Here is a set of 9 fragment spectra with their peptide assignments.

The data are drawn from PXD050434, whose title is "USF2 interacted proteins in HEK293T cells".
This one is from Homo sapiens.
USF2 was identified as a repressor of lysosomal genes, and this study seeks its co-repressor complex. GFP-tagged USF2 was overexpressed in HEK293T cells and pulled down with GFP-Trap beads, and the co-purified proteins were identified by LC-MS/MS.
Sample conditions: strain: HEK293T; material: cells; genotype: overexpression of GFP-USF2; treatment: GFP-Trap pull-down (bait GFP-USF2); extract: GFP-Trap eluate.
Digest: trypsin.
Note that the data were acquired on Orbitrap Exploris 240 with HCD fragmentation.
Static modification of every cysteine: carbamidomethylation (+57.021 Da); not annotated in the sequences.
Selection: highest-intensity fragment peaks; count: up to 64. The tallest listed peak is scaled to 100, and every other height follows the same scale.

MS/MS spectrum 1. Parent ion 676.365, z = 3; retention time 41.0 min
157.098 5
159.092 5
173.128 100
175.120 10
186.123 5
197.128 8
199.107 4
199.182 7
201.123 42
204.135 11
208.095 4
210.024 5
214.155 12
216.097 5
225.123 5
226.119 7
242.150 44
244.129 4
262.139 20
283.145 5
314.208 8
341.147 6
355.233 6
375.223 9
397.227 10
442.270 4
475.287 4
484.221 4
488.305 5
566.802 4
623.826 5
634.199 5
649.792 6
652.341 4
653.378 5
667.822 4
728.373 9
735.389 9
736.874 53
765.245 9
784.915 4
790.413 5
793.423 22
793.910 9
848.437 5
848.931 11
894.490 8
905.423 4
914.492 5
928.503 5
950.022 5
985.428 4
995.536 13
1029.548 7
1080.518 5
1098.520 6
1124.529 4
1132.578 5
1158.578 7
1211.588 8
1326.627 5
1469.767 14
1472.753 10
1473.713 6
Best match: SLLQLPENHTAFSTLIDK [0.99]
Calculated monoisotopic mass: 2026.0735 Da | Protein match: TBC1 domain family member 31 (TBC1D31, Q96DN5) | Organism: Homo sapiens | Order not fixed by the main ion series: S1-L2, P6-E7, A11-T14, D17-K18
Peak labels:
y_2	262.139
y_3	375.223
y_4	488.305
y_8	894.490
y_9	995.536
y_10	1132.578
y_10(2+)	566.802
y_11(2+)	623.826
y_13	1472.753
y_13(2+)	736.874
y_14(2+)	793.423
b_2	201.123
b_3	314.208
b_4	442.270
y_2-18	244.129
y_13-17(2+)	728.373
y_14-17(2+)	784.915
y_15-18(2+)	848.437
y_15-17(2+)	848.931
a_2	173.128
int(LQ-28)	214.155
int(LQ)	242.150
int(PEN)	341.147
int(LLQ)	355.233

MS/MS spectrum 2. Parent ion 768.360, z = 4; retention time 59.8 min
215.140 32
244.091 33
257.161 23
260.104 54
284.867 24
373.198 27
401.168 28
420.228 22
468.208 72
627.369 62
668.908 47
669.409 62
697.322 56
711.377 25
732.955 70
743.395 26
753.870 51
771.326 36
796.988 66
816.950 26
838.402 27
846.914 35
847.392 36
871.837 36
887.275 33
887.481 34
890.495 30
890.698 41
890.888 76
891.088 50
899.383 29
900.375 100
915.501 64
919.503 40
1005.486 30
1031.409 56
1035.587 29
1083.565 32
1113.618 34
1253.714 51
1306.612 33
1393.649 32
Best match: EHLEDFEMLSFWLSNTCHFLNCLK [0.90]
Calculated monoisotopic mass: 3069.3823 Da | Protein match: Unconventional myosin-Vc (MYO5C, Q9NQX4) | Organism: Homo sapiens | Order not fixed by the main ion series: E1-F6, L9-F11, N15-N21, C22-K24
Peak labels:
y_3	420.228
y_10	1306.612
y_11	1393.649
y_11(2+)	697.322
y_12(2+)	753.870
y_13(2+)	846.914
b_6	771.326
b_7	900.375
b_8	1031.409
y_13-17(2+)	838.402

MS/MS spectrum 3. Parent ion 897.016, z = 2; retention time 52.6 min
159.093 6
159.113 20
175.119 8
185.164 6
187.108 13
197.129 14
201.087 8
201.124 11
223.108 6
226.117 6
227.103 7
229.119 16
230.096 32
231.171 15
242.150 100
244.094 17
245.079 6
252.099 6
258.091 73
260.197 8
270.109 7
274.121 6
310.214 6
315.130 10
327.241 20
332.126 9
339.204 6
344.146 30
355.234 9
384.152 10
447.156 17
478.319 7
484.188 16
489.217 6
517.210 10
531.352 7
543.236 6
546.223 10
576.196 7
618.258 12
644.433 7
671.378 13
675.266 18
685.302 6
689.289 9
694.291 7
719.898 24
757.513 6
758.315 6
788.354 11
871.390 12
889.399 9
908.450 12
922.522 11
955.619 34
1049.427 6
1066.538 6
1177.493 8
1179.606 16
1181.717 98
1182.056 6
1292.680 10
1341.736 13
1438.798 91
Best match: AGLLPCPEPTIISAILK [0.99]
Calculated monoisotopic mass: 1792.0168 Da | Protein match: Centrosomal protein of 97 kDa (CEP97, Q8IW35) | Organism: Homo sapiens | Order not fixed by the main ion series: A1-L3, P7-E8, P9-T10, S13-I15, L16-K17
Peak labels:
y_2	260.197
y_5	531.352
y_6	644.433
y_7	757.513
y_9	955.619
y_9(2+)	478.319
y_11	1181.717
y_12	1341.736
y_12(2+)	671.378
y_13	1438.798
y_13(2+)	719.898
b_3	242.150
b_4	355.234
a_4	327.241
int(IS)	201.124
int(PE)	227.103
int(PC-28)	230.096
int(PC)	258.091
int(PCPE)	484.188

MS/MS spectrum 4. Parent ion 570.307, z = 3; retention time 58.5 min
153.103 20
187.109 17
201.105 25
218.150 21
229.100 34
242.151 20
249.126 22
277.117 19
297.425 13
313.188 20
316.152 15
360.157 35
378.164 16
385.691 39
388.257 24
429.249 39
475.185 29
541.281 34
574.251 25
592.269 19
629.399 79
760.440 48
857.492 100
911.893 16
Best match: VDFETFLPMLQAVAK [0.90]
Calculated monoisotopic mass: 1707.8906 Da | Protein match: Myosin light chain 6B (MYL6B, P14649) | Organism: Homo sapiens | Order not fixed by the main ion series: V1-L7, L10-Q11, A12-V13, A14-K15
Peak labels:
y_2	218.150
y_4	388.257
y_6	629.399
y_7	760.440
y_8	857.492
y_8(2+)	429.249
b_5-18	574.251
a_2	187.109
int(PM-28)	201.105
int(PM)	229.100
int(LQ)	242.151
int(TF)	249.126
int(FE)	277.117
int(LQA)	313.188
int(FET-18)	360.157
int(FET)	378.164
int(PMLQA)	541.281

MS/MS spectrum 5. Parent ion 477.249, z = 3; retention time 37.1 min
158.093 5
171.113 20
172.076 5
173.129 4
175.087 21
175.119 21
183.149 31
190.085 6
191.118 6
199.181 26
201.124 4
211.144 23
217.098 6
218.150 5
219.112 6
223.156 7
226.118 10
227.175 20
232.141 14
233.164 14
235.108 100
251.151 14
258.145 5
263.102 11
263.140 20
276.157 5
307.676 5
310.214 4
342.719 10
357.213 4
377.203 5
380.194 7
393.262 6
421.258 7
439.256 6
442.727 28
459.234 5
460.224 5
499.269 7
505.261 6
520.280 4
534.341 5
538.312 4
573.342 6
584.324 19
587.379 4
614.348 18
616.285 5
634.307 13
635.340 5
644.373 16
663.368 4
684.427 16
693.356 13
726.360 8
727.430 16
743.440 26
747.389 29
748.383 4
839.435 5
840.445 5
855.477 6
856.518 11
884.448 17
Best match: DFGLLHLEQTEK [0.99]
Calculated monoisotopic mass: 1428.7249 Da | Protein match: E3 ubiquitin-protein ligase DZIP3 (DZIP3, Q86Y13) | Organism: Homo sapiens | Order not fixed by the main ion series: D1-F2, G3-L4, E11-K12
Peak labels:
y_2	276.157
y_3	377.203
y_4	505.261
y_5	634.307
y_6	747.389
y_7	884.448
y_7(2+)	442.727
y_8(2+)	499.269
y_10(2+)	584.324
b_2	263.102
y_2-18	258.145
a_2	235.108
int(HLE)	380.194
int(GLLH)	421.258

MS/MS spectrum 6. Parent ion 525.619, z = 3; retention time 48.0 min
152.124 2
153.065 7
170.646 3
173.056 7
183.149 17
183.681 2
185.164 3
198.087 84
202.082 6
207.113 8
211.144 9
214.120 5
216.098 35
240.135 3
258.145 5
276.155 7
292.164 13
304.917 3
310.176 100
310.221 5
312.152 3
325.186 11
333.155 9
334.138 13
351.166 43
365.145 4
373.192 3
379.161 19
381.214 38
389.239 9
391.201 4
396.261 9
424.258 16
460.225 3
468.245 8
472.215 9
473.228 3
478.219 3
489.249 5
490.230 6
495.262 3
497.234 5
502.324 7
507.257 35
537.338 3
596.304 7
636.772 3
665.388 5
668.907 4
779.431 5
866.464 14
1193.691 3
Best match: GDPLGGVISNYLLEK [0.99]
Calculated monoisotopic mass: 1573.8352 Da | Protein match: Unconventional myosin-Ib (MYO1B, O43795) | Organism: Homo sapiens | Order not fixed by the main ion series: G1-D2, P3-G6, E14-K15
Peak labels:
y_2	276.155
y_3	389.239
y_4	502.324
y_5	665.388
y_6	779.431
y_7	866.464
b_2	173.056
b_6	497.234
b_7	596.304
y_2-18	258.145
y_6-18(2+)	381.214

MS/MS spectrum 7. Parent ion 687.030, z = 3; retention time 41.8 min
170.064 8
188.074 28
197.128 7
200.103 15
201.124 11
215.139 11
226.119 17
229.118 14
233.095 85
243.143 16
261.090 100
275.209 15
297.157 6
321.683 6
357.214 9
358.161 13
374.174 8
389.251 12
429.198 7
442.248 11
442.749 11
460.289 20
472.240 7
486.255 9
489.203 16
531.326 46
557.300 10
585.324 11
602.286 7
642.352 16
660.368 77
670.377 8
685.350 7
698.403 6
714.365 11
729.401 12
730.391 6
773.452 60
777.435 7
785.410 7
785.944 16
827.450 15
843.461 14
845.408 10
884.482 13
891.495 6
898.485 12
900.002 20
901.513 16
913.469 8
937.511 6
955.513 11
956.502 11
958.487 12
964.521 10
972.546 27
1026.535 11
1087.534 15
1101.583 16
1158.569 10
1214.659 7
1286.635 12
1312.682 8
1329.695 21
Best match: KNKNDFKPDTMINLPQR [0.90]
Calculated monoisotopic mass: 2058.0680 Da | Protein match: UPF0606 protein KIAA1549L (KIAA1549L, Q6ZVL6) | Organism: Homo sapiens | Order not fixed by the main ion series: K1-N2, K3-D5, K7-D9, T10-R17
Peak labels:
y_8	972.546
y_11	1312.682
y_12(2+)	730.391
b_2	243.143
b_9	1087.534
b_2-17	226.119
b_8-17	955.513

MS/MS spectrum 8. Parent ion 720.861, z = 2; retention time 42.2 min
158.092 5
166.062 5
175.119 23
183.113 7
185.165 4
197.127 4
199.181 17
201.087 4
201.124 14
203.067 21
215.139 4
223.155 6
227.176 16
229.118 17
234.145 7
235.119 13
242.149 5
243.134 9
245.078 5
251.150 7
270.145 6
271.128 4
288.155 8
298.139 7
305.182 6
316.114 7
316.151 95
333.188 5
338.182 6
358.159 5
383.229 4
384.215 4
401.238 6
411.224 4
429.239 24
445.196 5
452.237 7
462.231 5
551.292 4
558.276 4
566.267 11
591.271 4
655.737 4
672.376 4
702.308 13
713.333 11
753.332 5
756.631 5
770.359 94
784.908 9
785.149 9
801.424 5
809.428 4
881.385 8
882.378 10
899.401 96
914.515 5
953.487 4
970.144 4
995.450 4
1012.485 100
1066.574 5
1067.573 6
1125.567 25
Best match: SDLLLEGFNNYR [0.99]
Calculated monoisotopic mass: 1439.7045 Da | Protein match: Myosin-10 (MYH10, P35580) | Organism: Homo sapiens | Order not fixed by the main ion series: S1-D2
Peak labels:
y_1	175.119
y_2	338.182
y_4	566.267
y_5	713.333
y_6	770.359
y_7	899.401
y_8	1012.485
y_9	1125.567
b_2	203.067
b_3	316.151
b_4	429.239
y_1-17	158.092
y_6-17	753.332
y_7-18	881.385
y_7-17	882.378
y_8-17	995.450
b_3-18	298.139
b_4-18	411.224
a_3	288.155
a_4	401.238
int(LL-28)	199.181
int(DL-28)	201.124
int(LE-28)	215.139
int(LL)	227.176
int(DL)	229.118
int(LE)	243.134

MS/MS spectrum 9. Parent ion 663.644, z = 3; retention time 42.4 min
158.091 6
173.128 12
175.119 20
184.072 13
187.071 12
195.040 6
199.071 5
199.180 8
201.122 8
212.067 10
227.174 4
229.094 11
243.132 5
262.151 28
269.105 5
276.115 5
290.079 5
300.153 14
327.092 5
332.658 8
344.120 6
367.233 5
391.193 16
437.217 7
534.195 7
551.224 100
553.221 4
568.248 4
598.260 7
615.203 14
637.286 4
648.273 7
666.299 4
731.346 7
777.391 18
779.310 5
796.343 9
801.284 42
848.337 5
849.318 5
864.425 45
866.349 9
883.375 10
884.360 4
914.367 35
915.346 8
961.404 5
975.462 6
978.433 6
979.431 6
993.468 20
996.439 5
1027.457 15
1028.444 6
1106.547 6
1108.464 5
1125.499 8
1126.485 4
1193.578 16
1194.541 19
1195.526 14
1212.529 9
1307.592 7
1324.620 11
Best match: NNDALHMSLESLICESR [0.99]
Calculated monoisotopic mass: 1987.9092 Da | Protein match: Unconventional myosin-VI (MYO6, Q9UM54) | Organism: Homo sapiens | Order not fixed by the main ion series: A4-L5
Peak labels:
y_1	175.119
y_2	262.151
y_3	391.193
y_4	551.224
y_4(2+)	276.115
y_5(2+)	332.658
y_6	777.391
y_7	864.425
y_8	993.468
y_9	1106.547
y_10	1193.578
y_11	1324.620
y_12(2+)	731.346
b_2	229.094
b_3	344.120
b_7	796.343
b_8	883.375
b_10	1125.499
b_11	1212.529
y_1-17	158.091
y_4-17	534.195
y_8-18	975.462
b_2-17	212.067
b_3-17	327.092
b_6-17	648.273
b_7-17	779.310
b_8-17	866.349
b_9-17	979.431
b_10-17	1108.464
b_11-17(2+)	598.260
int(SL-28)	173.128
int(DA)	187.071
int(LI-28)	199.180
int(SL)	201.122
int(LI)	227.174
int(LE)	243.132
int(HM)	269.105
int(CE)	290.079
int(DAL)	300.153
int(DALH)	437.217